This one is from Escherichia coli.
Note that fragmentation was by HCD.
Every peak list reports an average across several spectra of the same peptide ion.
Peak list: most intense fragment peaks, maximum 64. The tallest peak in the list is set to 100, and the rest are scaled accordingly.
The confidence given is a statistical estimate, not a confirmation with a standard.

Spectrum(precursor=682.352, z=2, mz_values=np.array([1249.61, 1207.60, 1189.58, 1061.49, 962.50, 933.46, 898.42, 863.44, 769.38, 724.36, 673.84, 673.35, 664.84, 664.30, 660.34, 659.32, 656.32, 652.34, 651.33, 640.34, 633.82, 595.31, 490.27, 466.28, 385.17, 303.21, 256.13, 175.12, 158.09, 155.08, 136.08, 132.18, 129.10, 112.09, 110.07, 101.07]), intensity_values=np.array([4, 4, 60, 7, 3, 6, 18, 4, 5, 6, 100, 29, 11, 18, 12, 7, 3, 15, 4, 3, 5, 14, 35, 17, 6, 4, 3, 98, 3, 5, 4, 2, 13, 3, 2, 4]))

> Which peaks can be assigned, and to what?
- y(1) +R, 175.12
- y(2) +K, 303.21
- y(3) +Y, 466.28
- y(5) +EE, 724.36
- y(7)^2+ +VR, 490.27
- y(10)^2+ +GTE, 633.82
- b(2) +PG, 155.08
- b(3) +T, 256.13
- b(4) +E, 385.17
- b(6) +VR, 640.34
- b(7) +E, 769.38
- b(8) +E, 898.42
- b(9) +Y, 1061.49
- b(10) +K, 1189.58
- y(1)-NH3, 158.09
- y(6)-NH3, 863.44
- y(7)-NH3, 962.50
- y(10)-NH3, 1249.61
- parent-H2O^2+, 673.35
- parent-NH3^2+, 673.84
- imm. R-NH3, 112.09
- imm. Y, 136.08

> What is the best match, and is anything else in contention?
PGTEVREEYKR
Est. probability: 0.99

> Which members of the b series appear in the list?
b2, b3, b4, b6, b7, b8, b9 and b10.